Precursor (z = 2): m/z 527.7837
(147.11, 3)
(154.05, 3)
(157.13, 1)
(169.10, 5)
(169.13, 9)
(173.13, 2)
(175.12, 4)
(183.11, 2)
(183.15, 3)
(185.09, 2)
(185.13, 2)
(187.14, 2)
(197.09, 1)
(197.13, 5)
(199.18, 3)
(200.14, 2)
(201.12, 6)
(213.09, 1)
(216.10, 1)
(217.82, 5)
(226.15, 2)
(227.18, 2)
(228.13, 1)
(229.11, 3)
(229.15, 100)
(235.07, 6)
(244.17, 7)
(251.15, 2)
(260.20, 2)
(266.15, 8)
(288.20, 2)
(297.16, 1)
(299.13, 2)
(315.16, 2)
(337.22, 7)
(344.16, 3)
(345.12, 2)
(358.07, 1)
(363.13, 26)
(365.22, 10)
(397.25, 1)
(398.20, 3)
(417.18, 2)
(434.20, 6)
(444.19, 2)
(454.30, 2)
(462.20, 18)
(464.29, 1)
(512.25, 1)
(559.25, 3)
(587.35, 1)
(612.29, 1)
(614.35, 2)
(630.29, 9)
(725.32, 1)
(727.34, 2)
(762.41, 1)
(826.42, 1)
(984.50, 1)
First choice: M[Oxidation]SQVPAPVPL (99%)
Calculated monoisotopic mass: 1053.5529 Da
Backbone bonds with an ion: 7 of 9
From protein: Serine/arginine repetitive matrix protein 2 (SRRM2, Q9UQ35)
Residues: 2208-2217
Species: Homo sapiens
Neutral mass: 1053.553 Da
Peptide ends: one end was not made by the enzyme
Residues the ladder does not order: M1-S2, P9-L10
Fragment annotation:
mz,ion
169.10,int. PA
169.13,int. VP-CO
197.13,int. VP
200.14,int. QV-CO
216.10,int. SQ
228.13,int. QV
229.15,y2
235.07,b2
266.15,int. PAP
297.16,int. SQV-H2O
299.13,b3-CH4SO
315.16,int. SQV
345.12,b3-H2O
363.13,b3
365.22,int. VPAP
398.20,b4-CH4SO
434.20,a4
444.19,b4-H2O
462.20,b4
559.25,b5
630.29,b6
727.34,b7
762.41,b8-CH4SO
826.42,b8

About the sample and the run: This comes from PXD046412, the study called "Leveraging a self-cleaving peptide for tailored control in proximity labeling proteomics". Biological source: Homo sapiens. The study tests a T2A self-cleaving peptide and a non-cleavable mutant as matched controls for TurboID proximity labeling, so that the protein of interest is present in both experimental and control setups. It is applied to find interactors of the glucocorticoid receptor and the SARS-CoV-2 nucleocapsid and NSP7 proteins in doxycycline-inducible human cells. Experimental condition: material: cells; extract: streptavidin pull-down of biotinylated proteins. Protein cleavage by trypsin. The measurements were made on Q Exactive HF. Fragments with a clear isotope pattern were recalculated as singly charged ions.